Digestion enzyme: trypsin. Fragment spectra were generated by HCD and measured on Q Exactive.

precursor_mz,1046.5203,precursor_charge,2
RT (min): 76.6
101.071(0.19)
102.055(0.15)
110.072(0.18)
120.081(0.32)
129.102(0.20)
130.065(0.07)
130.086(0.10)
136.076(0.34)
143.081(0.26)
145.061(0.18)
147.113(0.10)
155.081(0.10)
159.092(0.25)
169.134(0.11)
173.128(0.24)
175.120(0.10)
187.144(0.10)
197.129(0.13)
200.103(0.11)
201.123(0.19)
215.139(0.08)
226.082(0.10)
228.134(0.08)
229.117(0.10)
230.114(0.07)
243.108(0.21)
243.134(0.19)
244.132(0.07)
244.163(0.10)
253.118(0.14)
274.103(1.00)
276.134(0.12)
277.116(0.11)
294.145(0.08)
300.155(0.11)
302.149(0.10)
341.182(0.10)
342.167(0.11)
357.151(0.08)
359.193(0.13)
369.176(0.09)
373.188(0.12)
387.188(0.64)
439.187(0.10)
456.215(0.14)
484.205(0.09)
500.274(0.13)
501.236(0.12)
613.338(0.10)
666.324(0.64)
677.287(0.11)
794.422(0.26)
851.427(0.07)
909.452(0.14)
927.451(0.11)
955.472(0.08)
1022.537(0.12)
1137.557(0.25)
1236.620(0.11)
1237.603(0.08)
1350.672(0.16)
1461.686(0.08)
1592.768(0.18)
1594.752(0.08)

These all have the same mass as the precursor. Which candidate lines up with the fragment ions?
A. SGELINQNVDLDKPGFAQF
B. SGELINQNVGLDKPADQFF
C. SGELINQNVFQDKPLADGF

A

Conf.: high
Ion assignments: 101.07: Imm-Q | 102.06: Imm-E | 120.08: Imm-F | 145.06: b2 | 155.08: internal PG | 200.10: internal AQ | 201.12: internal DL-CO | 215.14: internal EL-CO | 228.13: internal IN | 229.12: internal DL | 243.11: internal NQ | 243.13: internal EL | 274.10: b3 | 276.13: y2-H2O | 277.12: y2-NH3 | 294.15: y2 | 300.16: internal GEL | 302.15: internal PGF | 341.18: internal DKP | 357.15: internal NQN | 359.19: a4 | 369.18: b4-H2O | 373.19: internal PGFA | 387.19: b4 | 500.27: b5 | 666.32: y6 | 794.42: y7 | 909.45: y8 | 955.47: b9 | 1022.54: y9 | 1137.56: y10 | 1236.62: y11 | 1350.67: y12 | 1461.69: y13-NH3 | 1592.77: y14